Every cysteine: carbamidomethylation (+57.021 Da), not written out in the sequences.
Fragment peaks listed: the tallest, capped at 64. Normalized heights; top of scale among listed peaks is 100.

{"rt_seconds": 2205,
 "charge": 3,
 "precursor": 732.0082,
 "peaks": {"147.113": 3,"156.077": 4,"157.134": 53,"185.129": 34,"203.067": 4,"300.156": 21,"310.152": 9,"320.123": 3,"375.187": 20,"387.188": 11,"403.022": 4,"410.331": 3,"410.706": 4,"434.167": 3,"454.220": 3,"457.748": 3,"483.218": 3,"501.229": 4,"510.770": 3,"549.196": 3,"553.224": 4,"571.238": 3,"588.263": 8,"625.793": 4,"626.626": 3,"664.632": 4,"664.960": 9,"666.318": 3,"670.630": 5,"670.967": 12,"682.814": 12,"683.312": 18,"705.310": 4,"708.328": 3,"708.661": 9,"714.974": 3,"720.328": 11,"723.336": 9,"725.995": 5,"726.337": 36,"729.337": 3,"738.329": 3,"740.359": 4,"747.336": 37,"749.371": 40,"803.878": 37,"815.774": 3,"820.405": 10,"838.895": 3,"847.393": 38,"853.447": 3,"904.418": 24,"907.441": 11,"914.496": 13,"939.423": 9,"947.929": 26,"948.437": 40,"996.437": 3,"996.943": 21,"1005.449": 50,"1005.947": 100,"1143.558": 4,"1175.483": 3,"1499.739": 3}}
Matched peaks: y1 156.08 | y3 310.15 | y7 749.37 | y7++ 375.19 | y8 820.41 | y8++ 410.71 | y9 907.44 | y9++ 454.22 | y10++ 510.77 | y12++ 625.79 | y13++ 682.81 | y14++ 747.34 | y15++ 803.88 | y16++ 847.39 | y17++ 904.42 | y18++ 947.93 | y19++ 1005.45 | y19+++ 670.63 | y20+++ 708.33 | b2 185.13 | b3 300.16 | b4 387.19 | b5 501.23 | b6 588.26 | y14-H2O++ 738.33 | y18-NH3++ 939.42 | y19-H2O++ 996.44 | b5-H2O 483.22 | b6-NH3 571.24 | a2 157.13 | prec-NH3+++ 726.34 | int. DS 203.07 | y13++ isotope 683.31 | y18++ isotope 948.44 | y19++ isotope 1005.95
Assignment: ALDSNSLENDDLSAPGREPGH (confidence 99%)
Modifications: none
Precursor error: +4.3 ppm
Explained intensity: 82%
From protein: Leucine-rich repeat flightless-interacting protein 1 (LRRFIP1, Q32MZ4)
Residues: 763-783
Measured neutral mass: 2193.003 Da

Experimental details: Taxon: Homo sapiens. Fragment ions were generated by HCD.